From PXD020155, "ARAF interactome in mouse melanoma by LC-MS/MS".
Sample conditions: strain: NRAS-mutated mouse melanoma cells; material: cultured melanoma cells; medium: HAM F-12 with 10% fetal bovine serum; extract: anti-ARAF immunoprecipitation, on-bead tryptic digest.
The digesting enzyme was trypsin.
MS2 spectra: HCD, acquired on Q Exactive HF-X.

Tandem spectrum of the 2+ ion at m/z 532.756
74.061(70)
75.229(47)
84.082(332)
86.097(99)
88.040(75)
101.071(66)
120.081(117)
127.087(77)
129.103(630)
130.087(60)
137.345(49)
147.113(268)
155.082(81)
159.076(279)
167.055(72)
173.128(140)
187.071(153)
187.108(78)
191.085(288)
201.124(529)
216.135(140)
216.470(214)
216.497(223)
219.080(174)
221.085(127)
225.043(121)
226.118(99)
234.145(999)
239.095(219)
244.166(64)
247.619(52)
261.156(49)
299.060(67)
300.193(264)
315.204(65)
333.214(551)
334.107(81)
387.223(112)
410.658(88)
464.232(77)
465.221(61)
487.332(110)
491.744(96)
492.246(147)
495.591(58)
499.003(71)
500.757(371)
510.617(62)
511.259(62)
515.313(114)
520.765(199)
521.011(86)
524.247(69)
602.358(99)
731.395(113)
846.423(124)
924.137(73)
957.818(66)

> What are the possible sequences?
M[Oxidation]ADEDALRK, probability 0.99

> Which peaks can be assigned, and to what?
[(84.082, "imm K-NH3"), (86.097, "imm L/I"), (88.040, "imm D"), (129.103, "y1-H2O"), (130.087, "y1-NH3"), (147.113, "y1"), (191.085, "a2"), (219.080, "b2"), (244.166, "y4^2"), (334.107, "b3"), (487.332, "y4"), (500.757, "prec-CH4SO^2"), (524.247, "prec-NH3^2"), (602.358, "y5"), (731.395, "y6"), (846.423, "y7")]

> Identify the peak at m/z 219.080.
The signal at m/z 219.080 is annotated b2: the first 2 residues (MA), charge 1+.

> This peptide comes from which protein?
E3 ubiquitin-protein ligase BRE1A (Rnf20, Q5DTM8), residues 693 to 701.